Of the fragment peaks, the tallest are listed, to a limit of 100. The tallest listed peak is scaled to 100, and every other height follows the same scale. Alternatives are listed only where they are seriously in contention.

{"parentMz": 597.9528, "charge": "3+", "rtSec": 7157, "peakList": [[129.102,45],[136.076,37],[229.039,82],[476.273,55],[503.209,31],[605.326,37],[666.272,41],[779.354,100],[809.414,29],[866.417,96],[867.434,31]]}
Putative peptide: KSGDDYLFGGFESLEK - 0.90
Monoisotopic mass: 1790.8363 Da
Error: +0.2 ppm
Bond coverage: 6 of 15
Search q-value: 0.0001
Protein: Dimethylglycine dehydrogenase, mitochondrial (CELE_Y37E3.17, A0A486WWC6)
Labelled peaks: y1-H2O = 129.102; Y immonium = 136.076; y4 = 476.273; b5 = 503.209; b6 = 666.272; b7 = 779.354; y7 = 809.414; y8 = 866.417

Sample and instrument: Biological source: Caenorhabditis elegans. Conditions of this sample: material: whole animals, neuronal proteins labelled by TurboID; genotype: pkc-1(nj3) loss of function; pan-neuronal TurboID; time: young adult; extract: streptavidin-enriched proteins, total peptides. Peptides were generated by digestion with trypsin. Acquired on Q Exactive HF with HCD.